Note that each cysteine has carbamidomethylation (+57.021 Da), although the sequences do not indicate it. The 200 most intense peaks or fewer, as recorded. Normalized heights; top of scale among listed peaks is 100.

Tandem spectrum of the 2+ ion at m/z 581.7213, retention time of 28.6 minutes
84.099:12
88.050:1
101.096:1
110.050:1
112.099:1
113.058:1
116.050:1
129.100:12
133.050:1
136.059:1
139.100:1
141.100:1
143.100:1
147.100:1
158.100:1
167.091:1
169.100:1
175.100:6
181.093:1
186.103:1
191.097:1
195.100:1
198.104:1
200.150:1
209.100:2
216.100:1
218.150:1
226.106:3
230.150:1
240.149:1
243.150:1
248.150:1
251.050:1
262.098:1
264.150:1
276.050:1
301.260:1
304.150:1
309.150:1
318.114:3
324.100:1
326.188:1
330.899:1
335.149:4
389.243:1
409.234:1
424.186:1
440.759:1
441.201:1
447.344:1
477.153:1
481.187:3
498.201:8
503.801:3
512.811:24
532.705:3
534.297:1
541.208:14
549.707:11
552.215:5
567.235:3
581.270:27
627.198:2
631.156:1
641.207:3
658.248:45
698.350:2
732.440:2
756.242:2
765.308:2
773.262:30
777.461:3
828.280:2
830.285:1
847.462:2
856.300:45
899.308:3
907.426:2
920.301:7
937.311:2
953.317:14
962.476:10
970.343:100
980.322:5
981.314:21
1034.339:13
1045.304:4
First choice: KNM(ox)DCYCR, 99%
Elemental formula: C44H71N15O16S3; Taxon: Homo sapiens
Fragment matches:
b2: 243.15
y2: 335.15
y3-NH3: 481.19
y3: 498.20
y4-NH3: 641.21
y4: 658.25
y5-NH3: 756.24
y5: 773.26
y6-CH4SO: 856.30
y6: 920.30
y7-CH4SO: 970.34
y7: 1034.34

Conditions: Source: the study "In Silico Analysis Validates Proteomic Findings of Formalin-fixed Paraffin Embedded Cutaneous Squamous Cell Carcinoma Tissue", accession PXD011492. Sample from Homo sapiens. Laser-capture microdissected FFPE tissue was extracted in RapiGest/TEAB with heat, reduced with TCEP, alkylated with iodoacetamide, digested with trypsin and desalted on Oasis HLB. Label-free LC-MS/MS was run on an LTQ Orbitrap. The sample: material: skin tissue, formalin-fixed paraffin-embedded, laser-capture microdissected; clinical group: cutaneous squamous cell carcinoma tumor. Proteolytic enzyme: trypsin. The mass spectrometer used for acquisition was LTQ Orbitrap.